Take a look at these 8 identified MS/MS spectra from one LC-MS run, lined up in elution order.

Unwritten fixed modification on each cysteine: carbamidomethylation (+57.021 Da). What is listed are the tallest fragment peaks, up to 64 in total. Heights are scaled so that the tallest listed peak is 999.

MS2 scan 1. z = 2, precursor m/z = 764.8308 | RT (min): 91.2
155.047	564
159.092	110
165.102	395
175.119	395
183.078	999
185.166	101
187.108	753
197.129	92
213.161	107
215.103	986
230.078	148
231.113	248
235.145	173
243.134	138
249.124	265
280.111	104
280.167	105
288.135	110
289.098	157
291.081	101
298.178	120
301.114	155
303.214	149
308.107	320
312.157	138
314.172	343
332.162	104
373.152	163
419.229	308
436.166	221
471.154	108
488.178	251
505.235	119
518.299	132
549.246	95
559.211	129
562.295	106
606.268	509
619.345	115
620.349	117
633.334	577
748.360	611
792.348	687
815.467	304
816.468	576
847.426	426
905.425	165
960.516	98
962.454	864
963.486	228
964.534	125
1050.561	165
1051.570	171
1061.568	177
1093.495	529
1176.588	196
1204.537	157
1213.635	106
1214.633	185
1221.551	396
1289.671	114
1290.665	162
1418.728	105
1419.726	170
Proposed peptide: FCQMGLWGGMADR
Confidence: almost certain
Calculated mass: 1527.6421 Da
Protein match: Carboxylesterase (732947, Q1HQ05)
Fragment matches:
155.047	564	unknown
159.092	110	imm(W)
165.102	395	unknown
175.119	395	y1
183.078	999	unknown
185.166	101	unknown
187.108	753	unknown
197.129	92	unknown
213.161	107	unknown
215.103	986	unknown
230.078	148	unknown
231.113	248	unknown
235.145	173	unknown
243.134	138	unknown
249.124	265	unknown
280.111	104	a2
280.167	105	unknown
288.135	110	unknown
289.098	157	unknown
291.081	101	unknown
298.178	120	unknown
301.114	155	unknown
303.214	149	unknown
308.107	320	b2
312.157	138	unknown
314.172	343	unknown
332.162	104	unknown
373.152	163	unknown
419.229	308	unknown
436.166	221	b3
471.154	108	unknown
488.178	251	unknown
505.235	119	unknown
518.299	132	unknown
549.246	95	y5
559.211	129	unknown
562.295	106	unknown
606.268	509	y6
619.345	115	unknown
620.349	117	unknown
633.334	577	unknown
748.360	611	unknown
792.348	687	y7
815.467	304	unknown
816.468	576	unknown
847.426	426	unknown
905.425	165	y8
960.516	98	unknown
962.454	864	y9
963.486	228	unknown
964.534	125	unknown
1050.561	165	unknown
1051.570	171	unknown
1061.568	177	unknown
1093.495	529	y10
1176.588	196	unknown
1204.537	157	y11-NH3
1213.635	106	unknown
1214.633	185	unknown
1221.551	396	y11
1289.671	114	unknown
1290.665	162	unknown
1418.728	105	unknown
1419.726	170	unknown
Another precursor seems to contribute: DVVYSFPVTVTNGK (2+, m/z 763.40): 215.103 b2, 314.172 b3, 419.229 y4, 619.345 y6, 815.467 y8

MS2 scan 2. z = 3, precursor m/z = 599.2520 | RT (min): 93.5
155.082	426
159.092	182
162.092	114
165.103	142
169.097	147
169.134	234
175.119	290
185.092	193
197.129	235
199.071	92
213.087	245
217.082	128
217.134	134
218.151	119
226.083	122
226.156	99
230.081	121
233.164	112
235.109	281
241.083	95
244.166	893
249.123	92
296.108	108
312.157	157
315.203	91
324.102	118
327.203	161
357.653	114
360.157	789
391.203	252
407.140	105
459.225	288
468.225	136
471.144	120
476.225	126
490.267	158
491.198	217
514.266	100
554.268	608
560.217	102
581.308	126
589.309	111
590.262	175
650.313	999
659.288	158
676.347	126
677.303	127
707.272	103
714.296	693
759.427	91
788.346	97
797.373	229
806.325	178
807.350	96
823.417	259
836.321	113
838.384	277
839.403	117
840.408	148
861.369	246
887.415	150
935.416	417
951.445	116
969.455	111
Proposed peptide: VPFDMSEEFCYM[Oxidation]PK
Confidence: almost certain
Calculated mass: 1794.7303 Da
Fragment matches:
155.082	426	unknown
159.092	182	unknown
162.092	114	unknown
165.103	142	unknown
169.097	147	unknown
169.134	234	a2
175.119	290	unknown
185.092	193	unknown
197.129	235	b2
199.071	92	unknown
213.087	245	unknown
217.082	128	unknown
217.134	134	unknown
218.151	119	unknown
226.083	122	unknown
226.156	99	y2-H2O
230.081	121	unknown
233.164	112	unknown
235.109	281	unknown
241.083	95	unknown
244.166	893	y2
249.123	92	unknown
296.108	108	unknown
312.157	157	unknown
315.203	91	unknown
324.102	118	unknown
327.203	161	y3-CH4SO
357.653	114	y5 2+
360.157	789	internal PFD
391.203	252	y3
407.140	105	unknown
459.225	288	b4
468.225	136	unknown
471.144	120	unknown
476.225	126	unknown
490.267	158	y4-CH4SO
491.198	217	internal PFDM
514.266	100	unknown
554.268	608	y4
560.217	102	unknown
581.308	126	unknown
589.309	111	unknown
590.262	175	b5
650.313	999	unknown
659.288	158	b6-H2O
676.347	126	unknown
677.303	127	b6
707.272	103	internal PFDMSE
714.296	693	y5
759.427	91	unknown
788.346	97	unknown
797.373	229	y6-CH4SO
806.325	178	unknown
807.350	96	unknown
823.417	259	unknown
836.321	113	unknown
838.384	277	unknown
839.403	117	unknown
840.408	148	unknown
861.369	246	y6
887.415	150	unknown
935.416	417	unknown
951.445	116	unknown
969.455	111	unknown

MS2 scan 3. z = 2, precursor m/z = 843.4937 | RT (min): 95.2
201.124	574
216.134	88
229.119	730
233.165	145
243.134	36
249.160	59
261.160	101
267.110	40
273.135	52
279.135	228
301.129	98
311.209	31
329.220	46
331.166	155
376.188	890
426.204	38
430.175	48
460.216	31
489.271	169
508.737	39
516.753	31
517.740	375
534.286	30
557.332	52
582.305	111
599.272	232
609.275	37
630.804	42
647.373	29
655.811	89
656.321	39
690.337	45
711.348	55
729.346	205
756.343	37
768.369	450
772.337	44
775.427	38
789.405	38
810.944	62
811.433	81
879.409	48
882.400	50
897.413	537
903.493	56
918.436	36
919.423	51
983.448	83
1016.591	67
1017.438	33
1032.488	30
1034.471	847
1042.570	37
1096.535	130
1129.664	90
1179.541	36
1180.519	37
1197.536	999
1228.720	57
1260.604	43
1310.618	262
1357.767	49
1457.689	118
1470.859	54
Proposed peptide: SKLEVLLQQLQATSK
Confidence: highly likely
Calculated mass: 1684.9723 Da
Protein match: Perilipin (692833, Q2F665)
Fragment matches:
201.124	574	unknown
216.134	88	b2
229.119	730	unknown
233.165	145	unknown
243.134	36	unknown
249.160	59	unknown
261.160	101	unknown
267.110	40	unknown
273.135	52	unknown
279.135	228	unknown
301.129	98	unknown
311.209	31	b3-H2O
329.220	46	b3
331.166	155	unknown
376.188	890	unknown
426.204	38	unknown
430.175	48	unknown
460.216	31	unknown
489.271	169	unknown
508.737	39	unknown
516.753	31	unknown
517.740	375	unknown
534.286	30	y5
557.332	52	b5
582.305	111	unknown
599.272	232	unknown
609.275	37	unknown
630.804	42	unknown
647.373	29	y6
655.811	89	unknown
656.321	39	unknown
690.337	45	unknown
711.348	55	unknown
729.346	205	unknown
756.343	37	unknown
768.369	450	unknown
772.337	44	unknown
775.427	38	y7
789.405	38	unknown
810.944	62	unknown
811.433	81	unknown
879.409	48	unknown
882.400	50	unknown
897.413	537	unknown
903.493	56	y8
918.436	36	unknown
919.423	51	unknown
983.448	83	unknown
1016.591	67	y9
1017.438	33	unknown
1032.488	30	unknown
1034.471	847	unknown
1042.570	37	unknown
1096.535	130	unknown
1129.664	90	y10
1179.541	36	unknown
1180.519	37	unknown
1197.536	999	unknown
1228.720	57	y11
1260.604	43	unknown
1310.618	262	unknown
1357.767	49	y12
1457.689	118	unknown
1470.859	54	y13

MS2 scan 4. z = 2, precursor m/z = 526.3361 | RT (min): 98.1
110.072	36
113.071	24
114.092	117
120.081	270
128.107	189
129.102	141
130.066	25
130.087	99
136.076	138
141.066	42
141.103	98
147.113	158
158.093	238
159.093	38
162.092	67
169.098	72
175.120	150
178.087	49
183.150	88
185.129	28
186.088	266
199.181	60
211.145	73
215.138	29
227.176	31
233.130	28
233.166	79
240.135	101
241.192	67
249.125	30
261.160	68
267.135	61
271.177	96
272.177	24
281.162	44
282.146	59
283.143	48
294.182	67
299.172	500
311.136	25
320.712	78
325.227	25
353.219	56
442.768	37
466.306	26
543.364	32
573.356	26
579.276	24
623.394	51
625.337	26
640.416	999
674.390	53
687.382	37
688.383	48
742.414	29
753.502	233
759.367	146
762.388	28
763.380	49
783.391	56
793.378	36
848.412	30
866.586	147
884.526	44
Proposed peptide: NALIPAALLR
Confidence: almost certain
Calculated mass: 1050.6550 Da
Protein match: 1-acyl-sn-glycerol-3-phosphate acyltransferase (AGPAT2, M4MBL2)
Fragment matches:
110.072	36	unknown
113.071	24	unknown
114.092	117	unknown
120.081	270	unknown
128.107	189	unknown
129.102	141	unknown
130.066	25	unknown
130.087	99	unknown
136.076	138	unknown
141.066	42	unknown
141.103	98	internal PA-CO
147.113	158	unknown
158.093	238	a2
159.093	38	unknown
162.092	67	unknown
169.098	72	internal PA
175.120	150	y1
178.087	49	unknown
183.150	88	internal IP-CO
185.129	28	internal AL
186.088	266	b2
199.181	60	internal LI-CO
211.145	73	internal IP
215.138	29	unknown
227.176	31	internal LI
233.130	28	unknown
233.166	79	unknown
240.135	101	internal PAA
241.192	67	unknown
249.125	30	unknown
261.160	68	unknown
267.135	61	unknown
271.177	96	a3
272.177	24	unknown
281.162	44	b3-H2O
282.146	59	b3-NH3
283.143	48	unknown
294.182	67	unknown
299.172	500	b3
311.136	25	unknown
320.712	78	y6 2+
325.227	25	unknown
353.219	56	internal IPAA
442.768	37	unknown
466.306	26	internal PAALL
543.364	32	y5
573.356	26	unknown
579.276	24	unknown
623.394	51	y6-NH3
625.337	26	unknown
640.416	999	y6
674.390	53	unknown
687.382	37	unknown
688.383	48	unknown
742.414	29	unknown
753.502	233	y7
759.367	146	unknown
762.388	28	unknown
763.380	49	unknown
783.391	56	unknown
793.378	36	unknown
848.412	30	unknown
866.586	147	y8
884.526	44	unknown

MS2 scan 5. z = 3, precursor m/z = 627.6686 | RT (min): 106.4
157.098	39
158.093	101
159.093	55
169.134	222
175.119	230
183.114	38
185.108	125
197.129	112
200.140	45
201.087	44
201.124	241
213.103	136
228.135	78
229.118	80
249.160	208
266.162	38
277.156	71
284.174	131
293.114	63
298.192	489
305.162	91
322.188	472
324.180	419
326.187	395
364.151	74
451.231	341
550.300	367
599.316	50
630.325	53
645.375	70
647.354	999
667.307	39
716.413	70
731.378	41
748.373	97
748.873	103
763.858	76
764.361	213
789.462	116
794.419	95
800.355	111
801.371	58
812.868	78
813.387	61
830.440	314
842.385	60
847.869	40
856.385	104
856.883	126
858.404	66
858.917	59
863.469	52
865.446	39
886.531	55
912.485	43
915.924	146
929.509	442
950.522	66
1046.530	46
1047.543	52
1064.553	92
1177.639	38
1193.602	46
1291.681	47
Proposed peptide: IYEALNLNSFAFTLHK
Confidence: highly likely
Calculated mass: 1879.9832 Da
Fragment matches:
157.098	39	unknown
158.093	101	unknown
159.093	55	unknown
169.134	222	unknown
175.119	230	unknown
183.114	38	unknown
185.108	125	unknown
197.129	112	unknown
200.140	45	unknown
201.087	44	unknown
201.124	241	unknown
213.103	136	unknown
228.135	78	unknown
229.118	80	unknown
249.160	208	a2
266.162	38	y2-H2O
277.156	71	b2
284.174	131	y2
293.114	63	unknown
298.192	489	unknown
305.162	91	unknown
322.188	472	unknown
324.180	419	unknown
326.187	395	unknown
364.151	74	unknown
451.231	341	unknown
550.300	367	unknown
599.316	50	unknown
630.325	53	unknown
645.375	70	y5
647.354	999	unknown
667.307	39	unknown
716.413	70	y6
731.378	41	unknown
748.373	97	unknown
748.873	103	unknown
763.858	76	unknown
764.361	213	unknown
789.462	116	unknown
794.419	95	y14-NH3 2+
800.355	111	unknown
801.371	58	unknown
812.868	78	unknown
813.387	61	unknown
830.440	314	unknown
842.385	60	unknown
847.869	40	unknown
856.385	104	unknown
856.883	126	unknown
858.404	66	unknown
858.917	59	unknown
863.469	52	y7
865.446	39	unknown
886.531	55	unknown
912.485	43	unknown
915.924	146	unknown
929.509	442	unknown
950.522	66	y8
1046.530	46	y9-H2O
1047.543	52	y9-NH3
1064.553	92	y9
1177.639	38	y10
1193.602	46	unknown
1291.681	47	y11

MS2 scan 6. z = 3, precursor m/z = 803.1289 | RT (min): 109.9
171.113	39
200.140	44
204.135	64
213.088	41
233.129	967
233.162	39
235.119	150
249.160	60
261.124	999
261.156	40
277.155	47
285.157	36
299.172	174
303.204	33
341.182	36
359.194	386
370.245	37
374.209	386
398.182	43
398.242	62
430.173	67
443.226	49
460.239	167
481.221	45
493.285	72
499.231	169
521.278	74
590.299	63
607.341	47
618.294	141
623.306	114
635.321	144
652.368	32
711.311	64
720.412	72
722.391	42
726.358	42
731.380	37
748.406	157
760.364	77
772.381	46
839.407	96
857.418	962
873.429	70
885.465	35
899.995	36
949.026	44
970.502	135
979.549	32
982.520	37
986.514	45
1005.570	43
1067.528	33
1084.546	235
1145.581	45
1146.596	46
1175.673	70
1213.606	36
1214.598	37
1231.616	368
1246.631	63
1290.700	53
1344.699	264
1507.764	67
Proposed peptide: LGQVIVVGTHIDPVVEVTTFVGK
Confidence: highly likely
Calculated mass: 2406.3522 Da
Fragment matches:
171.113	39	b2
200.140	44	unknown
204.135	64	y2
213.088	41	unknown
233.129	967	unknown
233.162	39	unknown
235.119	150	unknown
249.160	60	unknown
261.124	999	unknown
261.156	40	unknown
277.155	47	unknown
285.157	36	unknown
299.172	174	b3
303.204	33	y3
341.182	36	unknown
359.194	386	unknown
370.245	37	a4
374.209	386	unknown
398.182	43	unknown
398.242	62	b4
430.173	67	unknown
443.226	49	unknown
460.239	167	unknown
481.221	45	unknown
493.285	72	unknown
499.231	169	unknown
521.278	74	unknown
590.299	63	unknown
607.341	47	unknown
618.294	141	unknown
623.306	114	unknown
635.321	144	unknown
652.368	32	y6
711.311	64	unknown
720.412	72	unknown
722.391	42	unknown
726.358	42	unknown
731.380	37	unknown
748.406	157	unknown
760.364	77	unknown
772.381	46	unknown
839.407	96	unknown
857.418	962	unknown
873.429	70	unknown
885.465	35	unknown
899.995	36	unknown
949.026	44	y18 2+
970.502	135	unknown
979.549	32	y9
982.520	37	unknown
986.514	45	unknown
1005.570	43	y19 2+
1067.528	33	unknown
1084.546	235	unknown
1145.581	45	unknown
1146.596	46	unknown
1175.673	70	y11
1213.606	36	unknown
1214.598	37	unknown
1231.616	368	unknown
1246.631	63	unknown
1290.700	53	y12
1344.699	264	unknown
1507.764	67	unknown

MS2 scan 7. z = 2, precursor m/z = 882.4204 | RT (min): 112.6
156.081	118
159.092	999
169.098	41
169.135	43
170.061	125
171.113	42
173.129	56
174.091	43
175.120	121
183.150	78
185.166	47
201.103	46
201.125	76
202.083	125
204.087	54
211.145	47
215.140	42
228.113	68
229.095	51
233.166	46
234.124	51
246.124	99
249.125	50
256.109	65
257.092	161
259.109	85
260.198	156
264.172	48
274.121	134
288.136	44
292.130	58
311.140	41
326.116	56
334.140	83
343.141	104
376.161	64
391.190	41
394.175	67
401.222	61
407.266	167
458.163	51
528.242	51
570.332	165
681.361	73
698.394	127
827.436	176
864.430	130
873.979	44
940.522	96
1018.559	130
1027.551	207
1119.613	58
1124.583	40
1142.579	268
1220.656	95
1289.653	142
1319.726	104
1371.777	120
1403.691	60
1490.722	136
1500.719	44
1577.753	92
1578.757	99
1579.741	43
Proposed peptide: WSSNFDSLEQYFLK
Confidence: almost certain
Calculated mass: 1762.8203 Da
Fragment matches:
156.081	118	unknown
159.092	999	imm(W)
169.098	41	unknown
169.135	43	unknown
170.061	125	unknown
171.113	42	unknown
173.129	56	internal SL-CO
174.091	43	unknown
175.120	121	unknown
183.150	78	unknown
185.166	47	unknown
201.103	46	unknown
201.125	76	internal SL
202.083	125	internal SN
204.087	54	unknown
211.145	47	unknown
215.140	42	unknown
228.113	68	unknown
229.095	51	unknown
233.166	46	unknown
234.124	51	unknown
246.124	99	a2
249.125	50	unknown
256.109	65	b2-H2O
257.092	161	unknown
259.109	85	unknown
260.198	156	y2
264.172	48	unknown
274.121	134	b2
288.136	44	unknown
292.130	58	internal QY
311.140	41	internal YF
326.116	56	unknown
334.140	83	unknown
343.141	104	b3-H2O
376.161	64	unknown
391.190	41	unknown
394.175	67	unknown
401.222	61	unknown
407.266	167	y3
458.163	51	b4-NH3
528.242	51	unknown
570.332	165	y4
681.361	73	y5-NH3
698.394	127	y5
827.436	176	y6
864.430	130	unknown
873.979	44	unknown
940.522	96	y7
1018.559	130	unknown
1027.551	207	y8
1119.613	58	unknown
1124.583	40	y9-H2O
1142.579	268	y9
1220.656	95	unknown
1289.653	142	y10
1319.726	104	unknown
1371.777	120	unknown
1403.691	60	y11
1490.722	136	y12
1500.719	44	unknown
1577.753	92	y13
1578.757	99	y13 M+1
1579.741	43	unknown

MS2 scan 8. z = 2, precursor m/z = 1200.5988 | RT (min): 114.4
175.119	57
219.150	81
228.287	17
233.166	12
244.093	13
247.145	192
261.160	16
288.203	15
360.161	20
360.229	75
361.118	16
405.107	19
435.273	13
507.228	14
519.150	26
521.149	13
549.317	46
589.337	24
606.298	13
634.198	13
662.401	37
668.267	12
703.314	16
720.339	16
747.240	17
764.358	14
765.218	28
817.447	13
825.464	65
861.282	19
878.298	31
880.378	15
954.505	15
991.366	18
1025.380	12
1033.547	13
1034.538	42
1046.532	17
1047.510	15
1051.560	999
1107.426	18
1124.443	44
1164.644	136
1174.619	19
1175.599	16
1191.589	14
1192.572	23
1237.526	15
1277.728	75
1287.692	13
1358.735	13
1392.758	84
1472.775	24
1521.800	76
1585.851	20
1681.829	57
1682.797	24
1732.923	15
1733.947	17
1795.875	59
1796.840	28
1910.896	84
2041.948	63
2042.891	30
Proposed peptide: ENFNYFLNALKNDLDTLAER
Confidence: highly likely
Calculated mass: 2399.1757 Da
Fragment matches:
175.119	57	y1
219.150	81	unknown
228.287	17	unknown
233.166	12	unknown
244.093	13	b2
247.145	192	unknown
261.160	16	unknown
288.203	15	unknown
360.161	20	unknown
360.229	75	unknown
361.118	16	unknown
405.107	19	unknown
435.273	13	unknown
507.228	14	unknown
519.150	26	unknown
521.149	13	unknown
549.317	46	unknown
589.337	24	y5
606.298	13	unknown
634.198	13	unknown
662.401	37	unknown
668.267	12	b5
703.314	16	unknown
720.339	16	unknown
747.240	17	unknown
764.358	14	unknown
765.218	28	unknown
817.447	13	y7
825.464	65	unknown
861.282	19	unknown
878.298	31	unknown
880.378	15	unknown
954.505	15	unknown
991.366	18	unknown
1025.380	12	unknown
1033.547	13	unknown
1034.538	42	unknown
1046.532	17	y9
1047.510	15	unknown
1051.560	999	unknown
1107.426	18	unknown
1124.443	44	unknown
1164.644	136	unknown
1174.619	19	y10
1175.599	16	unknown
1191.589	14	p-H2O 2+
1192.572	23	unknown
1237.526	15	unknown
1277.728	75	unknown
1287.692	13	y11
1358.735	13	y12
1392.758	84	unknown
1472.775	24	y13
1521.800	76	unknown
1585.851	20	y14
1681.829	57	unknown
1682.797	24	unknown
1732.923	15	y15
1733.947	17	unknown
1795.875	59	unknown
1796.840	28	unknown
1910.896	84	unknown
2041.948	63	unknown
2042.891	30	unknown

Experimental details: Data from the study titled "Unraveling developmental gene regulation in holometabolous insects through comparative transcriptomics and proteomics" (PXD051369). The specimen is from Bombyx mori. Recorded for this sample: material: whole animal; time: pupa, day 3 post-pupation; stage: pupa. The protein sample was treated with trypsin for digestion. Instrument and fragmentation method: Orbitrap Exploris 480, HCD.